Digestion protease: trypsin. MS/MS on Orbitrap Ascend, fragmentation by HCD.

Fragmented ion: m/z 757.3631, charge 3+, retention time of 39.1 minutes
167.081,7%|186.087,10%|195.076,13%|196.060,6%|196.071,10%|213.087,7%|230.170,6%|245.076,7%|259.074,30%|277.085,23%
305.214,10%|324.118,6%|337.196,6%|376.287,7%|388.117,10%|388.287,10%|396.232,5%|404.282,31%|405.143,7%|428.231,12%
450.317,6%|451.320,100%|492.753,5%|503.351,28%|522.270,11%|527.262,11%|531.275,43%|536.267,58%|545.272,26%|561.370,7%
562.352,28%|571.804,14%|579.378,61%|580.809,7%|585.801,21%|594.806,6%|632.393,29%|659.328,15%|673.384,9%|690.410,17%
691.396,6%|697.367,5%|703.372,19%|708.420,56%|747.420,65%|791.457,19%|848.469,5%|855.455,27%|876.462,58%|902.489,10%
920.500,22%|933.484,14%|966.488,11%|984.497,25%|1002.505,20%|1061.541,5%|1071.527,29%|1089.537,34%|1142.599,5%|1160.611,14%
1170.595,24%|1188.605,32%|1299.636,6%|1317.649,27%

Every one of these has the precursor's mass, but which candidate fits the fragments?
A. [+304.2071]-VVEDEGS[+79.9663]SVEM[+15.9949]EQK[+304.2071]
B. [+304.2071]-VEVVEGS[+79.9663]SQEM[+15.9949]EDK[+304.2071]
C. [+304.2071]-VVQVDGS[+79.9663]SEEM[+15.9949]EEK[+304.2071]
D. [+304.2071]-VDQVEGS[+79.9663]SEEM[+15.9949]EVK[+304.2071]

A fits best.

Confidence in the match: 85%
Alternative assignments: [+304.2071]-VVEDEGSS[+79.9663]VEM[+15.9949]EQK[+304.2071] (10%)
Fragment annotation (top candidate):
* 451.320 = y1
* 747.420 = b4
* 579.378 = y2
* 876.462 = b5
* 708.420 = y3
* 1089.537 = b8-H3PO4
* 1188.605 = b9-H3PO4
* 404.282 = b1
* 259.074 = int. EM[+15.9949]-H2O
* 632.393 = b3
* 503.351 = b2
* 562.352 = y2-NH3
* 855.455 = y4
* 1317.649 = b10-H3PO4
* 984.497 = y5
* 1170.595 = y7
* 277.085 = int. EM[+15.9949]
* 920.500 = y5-CH4SO
* 585.801 = y7(2+)
* 1002.505 = b7-H3PO4
* 791.457 = y4-CH4SO
* 690.410 = y3-H2O
* 933.484 = b6
* 428.231 = y4(2+)
* 966.488 = y5-H2O
* 305.214 = tag ion
* 405.143 = int. M[+15.9949]EQ
* 376.287 = a1
* 245.076 = int. ED
* 561.370 = y2-H2O
* 691.396 = y3-NH3
* 396.232 = y4-CH4SO(2+)
* 848.469 = a5
* 492.753 = y5(2+)